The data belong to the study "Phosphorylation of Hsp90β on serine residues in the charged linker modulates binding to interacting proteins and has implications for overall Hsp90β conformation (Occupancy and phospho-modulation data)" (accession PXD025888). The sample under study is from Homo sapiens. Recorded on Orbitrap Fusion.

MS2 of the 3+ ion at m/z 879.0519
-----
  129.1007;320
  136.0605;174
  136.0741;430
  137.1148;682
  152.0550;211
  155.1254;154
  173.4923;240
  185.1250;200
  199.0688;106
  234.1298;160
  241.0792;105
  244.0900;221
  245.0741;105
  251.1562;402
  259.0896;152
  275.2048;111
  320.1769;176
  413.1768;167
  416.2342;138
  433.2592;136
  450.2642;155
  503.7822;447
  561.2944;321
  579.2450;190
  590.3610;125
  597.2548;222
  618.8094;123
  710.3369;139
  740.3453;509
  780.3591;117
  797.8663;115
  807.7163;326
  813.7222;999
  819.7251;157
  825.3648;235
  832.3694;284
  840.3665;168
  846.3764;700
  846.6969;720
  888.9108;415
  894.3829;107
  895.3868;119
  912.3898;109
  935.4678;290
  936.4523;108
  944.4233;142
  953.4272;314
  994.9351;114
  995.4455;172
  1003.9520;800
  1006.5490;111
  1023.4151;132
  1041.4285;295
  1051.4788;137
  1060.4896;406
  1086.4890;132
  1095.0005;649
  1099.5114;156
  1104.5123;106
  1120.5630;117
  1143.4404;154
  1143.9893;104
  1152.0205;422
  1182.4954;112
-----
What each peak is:
185.1250 → y1 +R(+10)
1006.5490 → y7
503.7822 → y7²⁺
561.2944 → y8²⁺ +D
618.8094 → y9²⁺ +D
740.3453 → y11²⁺ +NE
797.8663 → y12²⁺ +D
251.1562 → b2 +K(+8)N
832.3694 → y13-H3PO4²⁺
888.9108 → y14-H3PO4²⁺
953.4272 → y15-H3PO4²⁺
1003.9520 → y16-H3PO4²⁺
1060.4896 → y17-H3PO4²⁺
1143.9893 → y18-H3PO4²⁺
234.1298 → b2-NH3
320.1769 → b3-H3PO4
433.2592 → b4-H3PO4
846.3764 → precursor-H3PO4³⁺
244.0900 → internal-NE
245.0741 → internal-ED
136.0741 → Y immonium
846.6969 → precursor-H3PO4³⁺ isotope
Sequence: K(+8)NS(ph)ITEIS(ph)DNEDDLLEYHR(+10)R(+10) [very strong, 98%]
Mods: a heavy SILAC label on K1, phosphorylation on S3, phosphorylation on S8, a heavy SILAC label on R19 and a heavy SILAC label on R20 | Calculated monoisotopic mass: 2634.1358 Da | Intensity explained: 45% | Bond coverage: 7 of 19 | Protein match: Pleckstrin homology-like domain family B member 1 (PHLDB1, Q86UU1) | Precursor neutral mass: 2634.134 Da